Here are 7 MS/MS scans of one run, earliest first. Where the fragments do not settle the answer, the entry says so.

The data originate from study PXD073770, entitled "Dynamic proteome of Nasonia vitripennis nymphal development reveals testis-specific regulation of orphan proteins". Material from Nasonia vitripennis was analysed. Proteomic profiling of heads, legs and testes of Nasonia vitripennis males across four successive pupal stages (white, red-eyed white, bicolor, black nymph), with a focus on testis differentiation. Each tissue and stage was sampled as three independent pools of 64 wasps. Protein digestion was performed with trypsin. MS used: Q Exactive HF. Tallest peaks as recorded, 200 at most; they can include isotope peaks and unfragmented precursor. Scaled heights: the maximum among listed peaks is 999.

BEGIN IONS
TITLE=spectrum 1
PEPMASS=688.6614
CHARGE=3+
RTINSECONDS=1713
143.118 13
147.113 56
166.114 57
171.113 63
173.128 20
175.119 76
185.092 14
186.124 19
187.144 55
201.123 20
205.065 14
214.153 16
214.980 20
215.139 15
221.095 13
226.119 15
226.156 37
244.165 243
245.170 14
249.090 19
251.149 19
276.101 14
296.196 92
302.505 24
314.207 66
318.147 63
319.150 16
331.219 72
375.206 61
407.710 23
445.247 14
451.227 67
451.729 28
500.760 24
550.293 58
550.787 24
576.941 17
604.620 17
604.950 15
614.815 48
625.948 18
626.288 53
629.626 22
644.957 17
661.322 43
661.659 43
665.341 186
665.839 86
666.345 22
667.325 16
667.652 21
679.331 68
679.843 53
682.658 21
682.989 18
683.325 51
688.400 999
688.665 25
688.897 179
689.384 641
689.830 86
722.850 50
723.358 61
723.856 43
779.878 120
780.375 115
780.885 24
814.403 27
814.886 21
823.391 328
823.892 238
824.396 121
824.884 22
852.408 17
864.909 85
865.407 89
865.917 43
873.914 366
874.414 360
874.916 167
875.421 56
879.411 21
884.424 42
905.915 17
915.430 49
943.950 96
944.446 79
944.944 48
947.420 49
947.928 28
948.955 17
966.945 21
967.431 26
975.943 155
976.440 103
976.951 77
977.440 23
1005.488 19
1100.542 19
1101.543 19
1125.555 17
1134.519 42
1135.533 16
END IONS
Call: LGM[+15.9949]TSNDTEVVSPSPSDRR
Probability: 0.99
Mods: oxidation on M3; Elemental formula: C82H138N26O34S; Mass error: +1.7 ppm; Matched intensity: 50%; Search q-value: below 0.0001; Source protein: NSFL1 cofactor p47 (100116785, A0A7M7G2F7); Organism: Nasonia vitripennis; Order taken from the database: P13-D17
Interpreted peaks: 143.12 is a2 | 166.11 is y2++ | 171.11 is b2 | 175.12 is y1 | 185.09 is int(SP) | 205.07 is int(GM[+15.9949]) | 221.10 is int(M[+15.9949]T-CO) | 249.09 is int(M[+15.9949]T) | 318.15 is b3 | 319.15 is b3 13C | 331.22 is y2 | 407.71 is y7++ | 451.23 is y8++ | 451.73 is y8++ 13C | 500.76 is y9++ | 550.29 is y10++ | 614.82 is y11++ | 665.34 is y12++ | 665.84 is y12++ 13C | 666.35 is y12++ 13C2 | 667.33 is precursor-CH4SO+++ | 682.66 is precursor-H2O+++ | 682.99 is precursor-H2O+++ 13C | 722.85 is y13++ | 723.36 is y13++ 13C | 723.86 is y13++ 13C2 | 779.88 is y14++ | 780.38 is y14++ 13C | 814.89 is y15-NH3++ | 823.39 is y15++ | 823.89 is y15++ 13C | 824.40 is y15++ 13C2 | 864.91 is y16-H2O++ | 865.41 is y16-H2O++ 13C | 865.92 is y16-H2O++ 13C2 | 873.91 is y16++ | 874.41 is y16++ 13C | 874.92 is y16++ 13C2 | 875.42 is y16++ 13C3 | 884.42 is y8-NH3 | 915.43 is y17-CH4SO++ | 947.42 is y17++ | 947.93 is y17++ 13C | 966.95 is y18-H2O++ | 967.43 is y18-NH3++ | 975.94 is y18++ | 976.44 is y18++ 13C

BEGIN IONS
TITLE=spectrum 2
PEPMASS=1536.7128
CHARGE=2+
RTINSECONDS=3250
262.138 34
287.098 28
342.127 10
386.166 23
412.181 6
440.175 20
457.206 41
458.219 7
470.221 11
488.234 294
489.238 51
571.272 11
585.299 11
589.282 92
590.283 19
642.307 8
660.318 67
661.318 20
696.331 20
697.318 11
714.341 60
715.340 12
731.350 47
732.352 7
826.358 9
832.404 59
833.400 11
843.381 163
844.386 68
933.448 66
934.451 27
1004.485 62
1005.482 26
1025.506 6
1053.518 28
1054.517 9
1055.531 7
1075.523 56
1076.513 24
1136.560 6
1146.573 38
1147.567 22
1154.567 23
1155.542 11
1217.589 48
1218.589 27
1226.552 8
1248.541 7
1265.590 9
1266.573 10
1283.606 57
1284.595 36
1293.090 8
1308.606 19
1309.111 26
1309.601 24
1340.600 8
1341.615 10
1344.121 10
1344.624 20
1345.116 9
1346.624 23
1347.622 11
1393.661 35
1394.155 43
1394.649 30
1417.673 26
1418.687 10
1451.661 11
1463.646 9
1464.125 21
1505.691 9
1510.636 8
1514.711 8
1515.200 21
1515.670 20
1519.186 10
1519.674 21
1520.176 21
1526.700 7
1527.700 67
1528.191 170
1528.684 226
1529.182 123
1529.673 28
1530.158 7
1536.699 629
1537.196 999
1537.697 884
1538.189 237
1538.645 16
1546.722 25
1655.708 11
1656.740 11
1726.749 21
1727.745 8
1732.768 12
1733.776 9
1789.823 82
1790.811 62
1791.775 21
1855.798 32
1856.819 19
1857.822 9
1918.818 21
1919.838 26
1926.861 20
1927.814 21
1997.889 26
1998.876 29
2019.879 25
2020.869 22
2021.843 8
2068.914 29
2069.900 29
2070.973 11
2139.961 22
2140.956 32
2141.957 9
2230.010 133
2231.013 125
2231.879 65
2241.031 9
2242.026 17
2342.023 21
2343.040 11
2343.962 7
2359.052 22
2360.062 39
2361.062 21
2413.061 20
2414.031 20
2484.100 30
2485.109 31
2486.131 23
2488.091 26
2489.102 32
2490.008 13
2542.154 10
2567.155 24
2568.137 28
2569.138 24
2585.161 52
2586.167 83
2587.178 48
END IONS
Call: NGDVAKEEPLTEGGEEAEAAAATTAATPEDK
Probability: 0.99
Mods: none; Elemental formula: C126H202N34O55; Mass error: +1.8 ppm; Matched intensity: 92%; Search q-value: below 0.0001; Source protein: Uncharacterized protein (100119412, A0A7M7G403); Organism: Nasonia vitripennis; Order taken from the database: N1-D3, P9-L10, G14-E15
Interpreted peaks: 262.14 is y2 | 287.10 is b3 | 342.13 is int(PED) | 386.17 is b4 | 440.18 is b5-NH3 | 457.21 is b5 | 458.22 is int(AKEE) | 470.22 is y4-H2O | 488.23 is y4 | 489.24 is y4 13C | 571.27 is y5-H2O | 585.30 is b6 | 589.28 is y5 | 590.28 is y5 13C | 642.31 is y6-H2O | 660.32 is y6 | 661.32 is y6 13C | 696.33 is b7-H2O | 697.32 is b7-NH3 | 714.34 is b7 | 715.34 is b7 13C | 731.35 is y7 | 732.35 is y7 13C | 826.36 is b8-NH3 | 832.40 is y8 | 833.40 is y8 13C | 843.38 is b8 | 844.39 is b8 13C | 933.45 is y9 | 934.45 is y9 13C | 1004.49 is y10 | 1005.48 is y10 13C | 1053.52 is b10 | 1054.52 is b10 13C | 1075.52 is y11 | 1136.56 is b11-H2O | 1146.57 is y12 | 1147.57 is y12 13C | 1154.57 is b11 | 1217.59 is y13 | 1218.59 is y13 13C | 1265.59 is b12-H2O | 1266.57 is b12-NH3 | 1283.61 is b12 | 1293.09 is b27++ | 1308.61 is y26++ | 1309.11 is y26++ 13C | 1309.60 is y26++ 13C2 | 1341.62 is b28++ | 1344.12 is y27++ | 1344.62 is y27++ 13C | 1345.12 is y27++ 13C2 | 1346.62 is y14 | 1347.62 is y14 13C | 1393.66 is y28++ | 1394.16 is y28++ 13C | 1394.65 is y28++ 13C2 | 1417.67 is y15 | 1418.69 is y15 13C | 1463.65 is b30++ | 1526.70 is b15 | 1527.70 is precursor-H2O++ | 1528.19 is precursor-NH3++ | 1528.68 is precursor-NH3++ 13C | 1529.18 is precursor-NH3++ 13C2 | 1529.67 is precursor-NH3++ 13C3 | 1536.70 is precursor++ | 1537.20 is precursor++ 13C | 1537.70 is precursor++ 13C2 | 1538.19 is precursor++ 13C3 | 1546.72 is y16 | 1655.71 is b16 | 1726.75 is b17 | 1727.75 is b17 13C | 1732.77 is y18 | 1733.78 is y18 13C | 1789.82 is y19 | 1790.81 is y19 13C | 1855.80 is b18 | 1918.82 is y20 | 1926.86 is b19 | 1997.89 is b20 | 2019.88 is y21 | 2020.87 is y21 13C | 2068.91 is b21 | 2069.90 is b21 13C | 2139.96 is b22 | 2140.96 is b22 13C | 2141.96 is b22 13C2 | 2230.01 is y23 | 2231.01 is y23 13C | 2241.03 is b23 | 2242.03 is b23 13C | 2342.02 is b24 | 2343.04 is b24 13C | 2359.05 is y24 | 2360.06 is y24 13C | 2361.06 is y24 13C2 | 2413.06 is b25 | 2484.10 is b26 | 2485.11 is b26 13C | 2486.13 is b26 13C2 | 2488.09 is y25 | 2489.10 is y25 13C | 2567.16 is b27-H2O | 2568.14 is b27-H2O 13C | 2569.14 is b27-H2O 13C2 | 2585.16 is b27 | 2586.17 is b27 13C | 2587.18 is b27 13C2

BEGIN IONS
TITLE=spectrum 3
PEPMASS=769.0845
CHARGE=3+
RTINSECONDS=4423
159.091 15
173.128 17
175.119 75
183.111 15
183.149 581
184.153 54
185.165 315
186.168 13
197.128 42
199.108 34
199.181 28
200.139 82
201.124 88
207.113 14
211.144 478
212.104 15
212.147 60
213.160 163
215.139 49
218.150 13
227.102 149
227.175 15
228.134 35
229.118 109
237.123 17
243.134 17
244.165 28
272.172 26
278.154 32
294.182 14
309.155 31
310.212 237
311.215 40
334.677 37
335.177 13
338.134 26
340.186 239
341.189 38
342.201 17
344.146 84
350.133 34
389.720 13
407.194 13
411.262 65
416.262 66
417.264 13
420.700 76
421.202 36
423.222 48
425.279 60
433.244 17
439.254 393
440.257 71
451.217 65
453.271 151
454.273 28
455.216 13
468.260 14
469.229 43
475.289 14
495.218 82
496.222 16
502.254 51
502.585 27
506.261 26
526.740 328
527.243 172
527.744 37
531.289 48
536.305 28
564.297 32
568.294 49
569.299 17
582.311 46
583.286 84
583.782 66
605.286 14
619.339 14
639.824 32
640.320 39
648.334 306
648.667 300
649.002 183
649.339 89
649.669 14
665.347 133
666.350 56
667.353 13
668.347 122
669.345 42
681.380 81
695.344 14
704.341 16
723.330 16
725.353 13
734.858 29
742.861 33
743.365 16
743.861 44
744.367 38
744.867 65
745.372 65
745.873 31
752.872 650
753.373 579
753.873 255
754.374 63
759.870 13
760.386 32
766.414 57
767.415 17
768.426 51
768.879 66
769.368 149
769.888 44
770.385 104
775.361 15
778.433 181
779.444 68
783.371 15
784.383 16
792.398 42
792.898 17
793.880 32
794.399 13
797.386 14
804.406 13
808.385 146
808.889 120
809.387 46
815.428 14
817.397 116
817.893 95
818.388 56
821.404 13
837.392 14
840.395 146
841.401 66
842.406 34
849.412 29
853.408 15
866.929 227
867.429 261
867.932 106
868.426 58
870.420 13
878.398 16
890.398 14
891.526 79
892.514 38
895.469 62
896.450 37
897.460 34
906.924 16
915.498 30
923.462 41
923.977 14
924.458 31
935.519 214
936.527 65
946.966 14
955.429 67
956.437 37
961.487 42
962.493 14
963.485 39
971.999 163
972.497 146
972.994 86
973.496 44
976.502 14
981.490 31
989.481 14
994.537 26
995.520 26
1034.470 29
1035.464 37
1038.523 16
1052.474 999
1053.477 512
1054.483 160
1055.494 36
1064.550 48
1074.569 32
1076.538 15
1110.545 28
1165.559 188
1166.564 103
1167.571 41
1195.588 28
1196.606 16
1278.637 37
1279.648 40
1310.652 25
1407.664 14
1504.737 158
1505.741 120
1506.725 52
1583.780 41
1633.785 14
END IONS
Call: VTLSDYLFPGEGPQESLVLLK
Probability: 0.40
Interpreted peaks: 173.13 is a2 | 183.11 is b2-H2O | 201.12 is b2 | 792.40 is b7 | 1504.74 is b14 | 1505.74 is b14 13C | 1633.79 is b15

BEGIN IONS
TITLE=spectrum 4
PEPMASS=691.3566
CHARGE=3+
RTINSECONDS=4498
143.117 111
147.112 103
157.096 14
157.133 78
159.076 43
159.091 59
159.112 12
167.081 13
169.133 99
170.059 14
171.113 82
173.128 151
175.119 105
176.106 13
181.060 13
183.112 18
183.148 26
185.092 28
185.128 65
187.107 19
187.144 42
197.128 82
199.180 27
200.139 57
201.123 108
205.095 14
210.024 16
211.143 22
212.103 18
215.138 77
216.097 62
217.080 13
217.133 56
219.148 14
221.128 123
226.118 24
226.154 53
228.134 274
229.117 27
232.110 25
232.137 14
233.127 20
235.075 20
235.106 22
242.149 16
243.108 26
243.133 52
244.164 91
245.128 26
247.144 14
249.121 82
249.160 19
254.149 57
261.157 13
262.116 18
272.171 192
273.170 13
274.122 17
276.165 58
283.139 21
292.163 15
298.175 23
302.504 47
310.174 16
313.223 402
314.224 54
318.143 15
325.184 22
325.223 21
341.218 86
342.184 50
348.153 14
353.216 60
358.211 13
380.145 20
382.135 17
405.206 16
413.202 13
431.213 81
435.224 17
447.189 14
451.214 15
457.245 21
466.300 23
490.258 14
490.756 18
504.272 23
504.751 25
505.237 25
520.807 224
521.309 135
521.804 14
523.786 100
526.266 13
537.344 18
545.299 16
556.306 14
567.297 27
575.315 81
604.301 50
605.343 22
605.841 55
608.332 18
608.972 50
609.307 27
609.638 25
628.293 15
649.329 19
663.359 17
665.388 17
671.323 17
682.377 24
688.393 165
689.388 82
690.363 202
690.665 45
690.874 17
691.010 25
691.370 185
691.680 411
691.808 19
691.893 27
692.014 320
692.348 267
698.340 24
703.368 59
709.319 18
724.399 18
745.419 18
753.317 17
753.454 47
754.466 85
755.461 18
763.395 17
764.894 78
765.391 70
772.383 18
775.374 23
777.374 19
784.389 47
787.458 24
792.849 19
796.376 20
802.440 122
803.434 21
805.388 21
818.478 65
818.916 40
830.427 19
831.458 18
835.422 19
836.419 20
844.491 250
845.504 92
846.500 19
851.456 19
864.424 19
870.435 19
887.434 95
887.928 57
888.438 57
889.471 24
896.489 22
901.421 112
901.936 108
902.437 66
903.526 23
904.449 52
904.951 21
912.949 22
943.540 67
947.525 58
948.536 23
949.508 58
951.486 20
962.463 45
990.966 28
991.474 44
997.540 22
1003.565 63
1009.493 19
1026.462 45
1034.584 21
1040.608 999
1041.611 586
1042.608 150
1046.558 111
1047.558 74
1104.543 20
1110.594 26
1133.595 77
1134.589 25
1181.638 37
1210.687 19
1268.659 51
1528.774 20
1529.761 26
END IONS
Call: SASQGLPYSAYEPLWFKK
Probability: 0.90
Mods: none; Elemental formula: C99H142N22O27; Mass error: +3.1 ppm; Matched intensity: 6%; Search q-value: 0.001; Order taken from the database: S1-A2, S3-L6, P7-Y8, P13-K17
Interpreted peaks: 147.11 is y1 | 159.08 is b2 | 159.09 is Imm-W | 526.27 is b6-H2O | 764.89 is y12++ | 765.39 is y12++ 13C | 818.48 is y6 | 947.53 is y7 | 948.54 is y7 13C | 962.46 is b10 | 1110.59 is y8 | 1181.64 is y9 | 1268.66 is y10 | 1528.77 is y12

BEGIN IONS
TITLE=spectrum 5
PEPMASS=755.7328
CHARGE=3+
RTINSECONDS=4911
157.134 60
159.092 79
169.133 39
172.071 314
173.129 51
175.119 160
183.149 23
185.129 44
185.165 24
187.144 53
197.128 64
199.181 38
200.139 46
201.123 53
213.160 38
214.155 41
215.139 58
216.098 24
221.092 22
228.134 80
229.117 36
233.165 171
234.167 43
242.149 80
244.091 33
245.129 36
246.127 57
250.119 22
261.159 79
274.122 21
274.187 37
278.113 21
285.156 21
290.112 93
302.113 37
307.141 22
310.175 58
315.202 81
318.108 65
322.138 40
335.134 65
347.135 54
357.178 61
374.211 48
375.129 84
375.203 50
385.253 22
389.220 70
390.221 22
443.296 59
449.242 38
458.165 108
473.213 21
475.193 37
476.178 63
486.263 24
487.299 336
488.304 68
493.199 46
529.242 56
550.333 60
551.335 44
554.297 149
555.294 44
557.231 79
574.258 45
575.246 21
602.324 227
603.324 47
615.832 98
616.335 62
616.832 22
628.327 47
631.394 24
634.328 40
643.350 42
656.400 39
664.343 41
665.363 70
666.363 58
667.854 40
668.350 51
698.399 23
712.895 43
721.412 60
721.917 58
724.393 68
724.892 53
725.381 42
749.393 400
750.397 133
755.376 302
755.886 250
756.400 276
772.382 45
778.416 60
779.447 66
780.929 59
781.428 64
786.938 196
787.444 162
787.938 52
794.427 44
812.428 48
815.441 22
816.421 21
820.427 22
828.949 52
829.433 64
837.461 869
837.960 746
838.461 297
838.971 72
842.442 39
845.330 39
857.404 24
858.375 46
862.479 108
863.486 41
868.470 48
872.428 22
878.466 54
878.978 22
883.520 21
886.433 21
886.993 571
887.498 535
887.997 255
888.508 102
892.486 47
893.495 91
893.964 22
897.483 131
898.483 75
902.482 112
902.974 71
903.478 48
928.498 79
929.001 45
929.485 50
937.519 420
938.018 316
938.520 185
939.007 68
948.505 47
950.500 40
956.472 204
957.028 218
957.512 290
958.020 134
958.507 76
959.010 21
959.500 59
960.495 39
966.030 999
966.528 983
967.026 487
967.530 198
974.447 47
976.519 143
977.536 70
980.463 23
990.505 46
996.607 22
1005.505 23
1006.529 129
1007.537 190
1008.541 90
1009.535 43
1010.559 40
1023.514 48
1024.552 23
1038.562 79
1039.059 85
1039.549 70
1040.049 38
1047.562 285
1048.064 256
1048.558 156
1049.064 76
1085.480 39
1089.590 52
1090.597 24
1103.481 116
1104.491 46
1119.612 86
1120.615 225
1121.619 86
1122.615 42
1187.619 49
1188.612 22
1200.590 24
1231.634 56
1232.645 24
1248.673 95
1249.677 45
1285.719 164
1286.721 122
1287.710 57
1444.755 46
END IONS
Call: GNYGTVTMRPVLNLFDLQAR
Probability: 0.99
Mods: none; Elemental formula: C100H161N29O29S; Mass error: +1.3 ppm; Matched intensity: 61%; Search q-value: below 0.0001; Source protein: Beta-galactosidase (A0A7M7G3Q9); Organism: Nasonia vitripennis; Order taken from the database: G1-N2, P10-L12, Q18-A19
Interpreted peaks: 169.13 is int(PV-CO) | 172.07 is b2 | 173.13 is int(TV-CO) | 175.12 is y1 | 185.17 is int(VL-CO) | 197.13 is int(PV) | 200.14 is int(LN-CO) | 201.12 is int(TV) | 213.16 is int(VL) | 214.16 is int(LQ-CO) | 221.09 is int(YG) | 228.13 is int(LN) | 229.12 is int(DL) | 242.15 is int(LQ) | 250.12 is int(NY-CO) | 278.11 is int(NY) | 307.14 is a3 | 318.11 is b3-NH3 | 322.14 is int(YGT) | 335.13 is b3 | 357.18 is int(DLQ) | 374.21 is y3 | 375.13 is b4-NH3 | 375.20 is y6++ | 475.19 is b5-H2O | 476.18 is b5-NH3 | 487.30 is y4 | 488.30 is y4 13C | 493.20 is b5 | 574.26 is b6-H2O | 575.25 is b6-NH3 | 602.32 is y5 | 603.32 is y5 13C | 712.90 is y12-NH3++ | 721.41 is y12++ | 721.92 is y12++ 13C | 749.39 is y6 | 750.40 is y6 13C | 778.42 is y13-NH3++ | 786.94 is y13++ | 787.44 is y13++ 13C | 787.94 is y13++ 13C2 | 828.95 is y14-NH3++ | 837.46 is y14++ | 837.96 is y14++ 13C | 838.46 is y14++ 13C2 | 862.48 is y7 | 863.49 is y7 13C | 886.99 is y15++ | 887.50 is y15++ 13C | 888.00 is y15++ 13C2 | 937.52 is y16++ | 938.02 is y16++ 13C | 938.52 is y16++ 13C2 | 957.03 is y17-H2O++ | 957.51 is y17-NH3++ | 958.02 is y17-NH3++ 13C | 966.03 is y17++ | 966.53 is y17++ 13C | 967.03 is y17++ 13C2 | 967.53 is y17++ 13C3 | 976.52 is y8 | 980.46 is b9 | 1038.56 is y18-H2O++ | 1039.06 is y18-H2O++ 13C | 1047.56 is y18++ | 1048.06 is y18++ 13C | 1048.56 is y18++ 13C2 | 1049.06 is y18++ 13C3 | 1285.72 is y11 | 1286.72 is y11 13C
Probably co-isolated: FLQLNNLDYIVR [z=2] - 261.16 is b2 | 274.19 is y2 | 389.22 is b3 | 550.33 is y4 | 665.36 is y5 | 892.49 is y7 | 1006.53 is y8 | 1119.61 is y9

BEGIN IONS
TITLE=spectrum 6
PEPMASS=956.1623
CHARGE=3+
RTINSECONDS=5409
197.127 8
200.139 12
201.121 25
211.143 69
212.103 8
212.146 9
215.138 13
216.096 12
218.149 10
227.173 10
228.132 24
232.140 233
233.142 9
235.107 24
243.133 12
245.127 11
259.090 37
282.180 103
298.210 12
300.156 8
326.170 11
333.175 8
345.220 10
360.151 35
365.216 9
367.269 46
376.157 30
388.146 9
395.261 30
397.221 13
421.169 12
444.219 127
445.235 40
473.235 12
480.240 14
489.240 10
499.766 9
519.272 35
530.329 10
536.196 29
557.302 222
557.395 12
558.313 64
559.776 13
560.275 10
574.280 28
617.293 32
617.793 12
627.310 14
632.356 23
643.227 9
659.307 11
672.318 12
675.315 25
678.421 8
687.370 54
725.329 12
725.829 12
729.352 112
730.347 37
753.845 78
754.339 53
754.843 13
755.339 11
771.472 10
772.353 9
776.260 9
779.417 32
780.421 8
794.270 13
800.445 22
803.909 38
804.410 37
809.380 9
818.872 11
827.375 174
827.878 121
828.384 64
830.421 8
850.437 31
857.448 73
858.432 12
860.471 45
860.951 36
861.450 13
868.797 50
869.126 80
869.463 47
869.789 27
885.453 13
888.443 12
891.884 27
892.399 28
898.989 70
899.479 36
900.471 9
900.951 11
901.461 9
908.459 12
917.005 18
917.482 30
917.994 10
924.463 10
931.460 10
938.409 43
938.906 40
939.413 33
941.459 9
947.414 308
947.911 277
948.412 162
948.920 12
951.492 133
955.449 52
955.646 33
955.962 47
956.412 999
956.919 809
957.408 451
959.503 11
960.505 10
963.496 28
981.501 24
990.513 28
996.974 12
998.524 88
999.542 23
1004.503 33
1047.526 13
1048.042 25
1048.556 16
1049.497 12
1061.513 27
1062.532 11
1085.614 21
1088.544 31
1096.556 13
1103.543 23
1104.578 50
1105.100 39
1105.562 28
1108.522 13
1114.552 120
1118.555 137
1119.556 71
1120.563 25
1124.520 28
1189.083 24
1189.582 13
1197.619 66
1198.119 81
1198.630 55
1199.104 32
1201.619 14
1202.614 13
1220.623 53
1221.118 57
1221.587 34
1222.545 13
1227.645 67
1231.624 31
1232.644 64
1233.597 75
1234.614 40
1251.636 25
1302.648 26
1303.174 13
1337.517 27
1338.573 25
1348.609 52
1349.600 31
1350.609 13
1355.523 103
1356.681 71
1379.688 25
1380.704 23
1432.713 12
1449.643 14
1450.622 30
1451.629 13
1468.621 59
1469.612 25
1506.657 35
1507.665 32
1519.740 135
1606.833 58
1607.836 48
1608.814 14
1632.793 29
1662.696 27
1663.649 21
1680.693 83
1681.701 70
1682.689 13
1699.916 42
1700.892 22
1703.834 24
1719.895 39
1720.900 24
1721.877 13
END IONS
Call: FDPLWNNFIIGGIEDDKLFLGTVDK
Probability: 0.90
Mods: none; Elemental formula: C135H200N30O39; Mass error: +2.2 ppm; Matched intensity: 10%; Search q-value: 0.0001; Source protein: Proteasome subunit beta (100116961, A0A7M7G353); Organism: Nasonia vitripennis; Order taken from the database: F1-P3, G11-I13, E14-L18, G21-V23, D24-K25
Interpreted peaks: 235.11 is a2 | 360.15 is b3 | 445.24 is y4-NH3 | 473.24 is b4 | 519.27 is y5 | 632.36 is y6 | 659.31 is b5 | 779.42 is y7 | 780.42 is y7 13C | 803.91 is y15++ | 804.41 is y15++ 13C | 860.47 is y16++ | 917.01 is y17++ | 990.51 is y18++ | 1104.58 is y20++ | 1189.08 is y21-NH3++ | 1189.58 is y21-NH3++ 13C | 1197.62 is y21++ | 1198.12 is y21++ 13C | 1198.63 is y21++ 13C2 | 1232.64 is y11-H2O | 1303.17 is b23++ | 1356.68 is b12-H2O | 1379.69 is y12 | 1606.83 is y15 | 1607.84 is y15 13C | 1719.90 is y16 | 1720.90 is y16 13C

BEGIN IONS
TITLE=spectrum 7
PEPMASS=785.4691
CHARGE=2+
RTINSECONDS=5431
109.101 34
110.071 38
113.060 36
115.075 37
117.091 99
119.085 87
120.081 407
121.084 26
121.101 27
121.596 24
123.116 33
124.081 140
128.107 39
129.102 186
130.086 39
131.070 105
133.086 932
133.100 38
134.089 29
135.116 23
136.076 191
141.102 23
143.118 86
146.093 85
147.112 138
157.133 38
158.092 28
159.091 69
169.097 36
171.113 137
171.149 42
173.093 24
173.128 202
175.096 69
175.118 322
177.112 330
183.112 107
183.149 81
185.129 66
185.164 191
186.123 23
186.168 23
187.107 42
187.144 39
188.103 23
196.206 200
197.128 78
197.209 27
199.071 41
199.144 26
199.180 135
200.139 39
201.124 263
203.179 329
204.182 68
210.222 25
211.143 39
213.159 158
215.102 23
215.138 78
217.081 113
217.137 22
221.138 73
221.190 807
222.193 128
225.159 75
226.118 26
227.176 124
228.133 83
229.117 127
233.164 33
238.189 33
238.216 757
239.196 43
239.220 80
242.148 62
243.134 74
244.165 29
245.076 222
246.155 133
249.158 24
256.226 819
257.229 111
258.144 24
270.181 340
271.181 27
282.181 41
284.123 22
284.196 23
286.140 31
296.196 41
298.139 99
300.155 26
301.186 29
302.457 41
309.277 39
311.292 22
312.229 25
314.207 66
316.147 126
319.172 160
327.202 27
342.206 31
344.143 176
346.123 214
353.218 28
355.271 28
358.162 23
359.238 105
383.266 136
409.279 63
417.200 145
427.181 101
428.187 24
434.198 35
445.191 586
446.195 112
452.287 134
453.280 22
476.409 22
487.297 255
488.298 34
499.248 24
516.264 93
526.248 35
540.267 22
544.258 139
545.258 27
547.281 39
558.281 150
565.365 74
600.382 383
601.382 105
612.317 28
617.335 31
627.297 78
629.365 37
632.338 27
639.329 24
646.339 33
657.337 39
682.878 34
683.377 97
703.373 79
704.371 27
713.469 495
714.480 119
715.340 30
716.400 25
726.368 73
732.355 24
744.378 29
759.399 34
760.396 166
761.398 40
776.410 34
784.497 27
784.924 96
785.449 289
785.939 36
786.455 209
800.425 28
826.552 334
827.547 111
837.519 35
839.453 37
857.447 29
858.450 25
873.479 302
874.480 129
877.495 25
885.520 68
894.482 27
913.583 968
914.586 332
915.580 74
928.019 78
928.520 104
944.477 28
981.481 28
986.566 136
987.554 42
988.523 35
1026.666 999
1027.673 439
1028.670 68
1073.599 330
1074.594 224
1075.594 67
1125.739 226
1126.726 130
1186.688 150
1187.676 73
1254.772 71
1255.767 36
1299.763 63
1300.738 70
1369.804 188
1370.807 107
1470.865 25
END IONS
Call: VTDEVLSLLLQLAR
Probability: 0.90
Mods: none; Elemental formula: C70H124N18O22; Mass error: +6.3 ppm; Matched intensity: 36%; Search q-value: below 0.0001; Source protein: Glucose-6-phosphate isomerase (100115189, A0A7M6UW58); Organism: Nasonia vitripennis; Order taken from the database: none
Interpreted peaks: 158.09 is y1-NH3 | 173.13 is a2 | 175.12 is y1 | 183.11 is b2-H2O | 201.12 is b2 | 246.16 is y2 | 296.20 is int(LSL-H2O) | 298.14 is b3-H2O | 314.21 is int(LSL) | 316.15 is b3 | 342.21 is y3-NH3 | 344.14 is int(DEV) | 346.12 is int(TDE) | 359.24 is y3 | 417.20 is a4 | 427.18 is b4-H2O | 428.19 is b4-H2O 13C | 445.19 is b4 | 446.20 is b4 13C | 487.30 is y4 | 488.30 is y4 13C | 516.26 is a5 | 526.25 is b5-H2O | 544.26 is b5 | 545.26 is b5 13C | 600.38 is y5 | 601.38 is y5 13C | 639.33 is b6-H2O | 657.34 is b6 | 713.47 is y6 | 726.37 is b7-H2O | 744.38 is b7 | 826.55 is y7 | 839.45 is b8-H2O | 857.45 is b8 | 858.45 is b8 13C | 913.58 is y8 | 914.59 is y8 13C | 1026.67 is y9 | 1027.67 is y9 13C | 1028.67 is y9 13C2 | 1125.74 is y10 | 1254.77 is y11 | 1255.77 is y11 13C | 1369.80 is y12 | 1370.81 is y12 13C | 1470.87 is y13